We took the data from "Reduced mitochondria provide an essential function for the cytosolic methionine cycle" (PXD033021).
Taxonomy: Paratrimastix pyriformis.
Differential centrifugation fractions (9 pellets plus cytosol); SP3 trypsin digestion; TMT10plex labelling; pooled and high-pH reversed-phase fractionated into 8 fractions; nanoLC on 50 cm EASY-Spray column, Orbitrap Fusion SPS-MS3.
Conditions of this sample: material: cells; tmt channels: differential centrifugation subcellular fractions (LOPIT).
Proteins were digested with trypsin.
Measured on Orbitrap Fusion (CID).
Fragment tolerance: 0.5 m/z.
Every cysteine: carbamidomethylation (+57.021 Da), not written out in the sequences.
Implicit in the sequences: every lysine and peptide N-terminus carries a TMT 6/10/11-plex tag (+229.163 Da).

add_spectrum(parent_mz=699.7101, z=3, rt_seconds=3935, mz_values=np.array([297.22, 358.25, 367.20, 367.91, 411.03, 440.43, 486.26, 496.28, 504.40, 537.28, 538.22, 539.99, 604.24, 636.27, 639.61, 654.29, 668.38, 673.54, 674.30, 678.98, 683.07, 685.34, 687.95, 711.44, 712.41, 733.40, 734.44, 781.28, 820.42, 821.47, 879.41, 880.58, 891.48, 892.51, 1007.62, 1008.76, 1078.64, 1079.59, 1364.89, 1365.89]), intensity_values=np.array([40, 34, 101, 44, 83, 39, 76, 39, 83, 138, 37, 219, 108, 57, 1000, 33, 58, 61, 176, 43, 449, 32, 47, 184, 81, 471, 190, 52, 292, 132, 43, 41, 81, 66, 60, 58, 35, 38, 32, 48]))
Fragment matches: no ion series assigned
Proposed sequence: no reliable match